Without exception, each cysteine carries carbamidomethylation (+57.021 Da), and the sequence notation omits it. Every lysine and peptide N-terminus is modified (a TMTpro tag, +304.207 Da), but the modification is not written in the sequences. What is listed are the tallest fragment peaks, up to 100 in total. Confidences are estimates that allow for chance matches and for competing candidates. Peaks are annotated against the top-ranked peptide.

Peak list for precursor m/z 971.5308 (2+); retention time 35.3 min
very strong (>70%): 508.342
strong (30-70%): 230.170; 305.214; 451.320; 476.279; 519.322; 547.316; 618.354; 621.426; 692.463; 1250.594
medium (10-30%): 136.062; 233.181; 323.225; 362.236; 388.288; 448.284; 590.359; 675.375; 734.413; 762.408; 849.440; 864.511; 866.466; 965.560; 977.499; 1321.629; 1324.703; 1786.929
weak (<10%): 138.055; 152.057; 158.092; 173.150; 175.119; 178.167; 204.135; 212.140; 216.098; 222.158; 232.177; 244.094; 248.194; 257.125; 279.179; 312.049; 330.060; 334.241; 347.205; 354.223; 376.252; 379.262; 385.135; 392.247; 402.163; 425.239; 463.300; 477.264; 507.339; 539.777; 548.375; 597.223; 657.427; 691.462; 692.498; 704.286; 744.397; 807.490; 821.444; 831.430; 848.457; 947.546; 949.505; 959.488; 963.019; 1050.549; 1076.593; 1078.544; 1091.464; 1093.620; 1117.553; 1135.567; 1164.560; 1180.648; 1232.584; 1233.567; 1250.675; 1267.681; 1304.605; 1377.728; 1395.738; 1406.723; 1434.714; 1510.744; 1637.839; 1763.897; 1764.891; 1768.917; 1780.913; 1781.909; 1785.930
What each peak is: 216.098 [int. SQ], 244.094 [int. GDA], 257.125 [int. NAA], 305.214 [whole tag], 334.241 [a1], 362.236 [b1], 402.163 [int. QTGD], 448.284 [a2], 451.320 [y1], 476.279 [b2], 508.342 [y2], 519.322 [a3], 547.316 [b3], 590.359 [a4], 618.354 [b4], 621.426 [y3], 675.375 [b5], 692.463 [y4], 734.413 [a6], 744.397 [b6-H2O], 762.408 [b6], 807.490 [y5], 821.444 [a7], 831.430 [b7-H2O], 849.440 [b7], 864.511 [y6], 947.546 [y7-H2O], 949.505 [a8], 959.488 [b8-H2O], 963.019 [prec-NH3++], 965.560 [y7], 977.499 [b8], 1050.549 [a9], 1076.593 [y8-NH3], 1078.544 [b9], 1093.620 [y8], 1117.553 [b10-H2O], 1135.567 [b10], 1180.648 [y9], 1232.584 [b11-H2O], 1233.567 [b11-NH3], 1250.594 [b11], 1267.681 [y10], 1304.605 [b12-NH3], 1321.629 [b12], 1324.703 [y11], 1377.728 [y12-H2O], 1395.738 [y12], 1406.723 [a13], 1434.714 [b13]
Putative peptide: GNAAGSSQTGDALGK
Confidence: very high
Formula: C68[13C]14H138N20[15N]4O29; Monoisotopic mass: 1941.0413 Da; Backbone bonds with an ion: 14 of 14; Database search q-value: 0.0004

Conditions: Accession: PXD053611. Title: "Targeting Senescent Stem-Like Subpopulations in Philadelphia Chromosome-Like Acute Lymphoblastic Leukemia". Taxonomy: Mus musculus. Proteins were digested with trypsin. Recorded with HCD fragmentation (instrument: Q Exactive HF).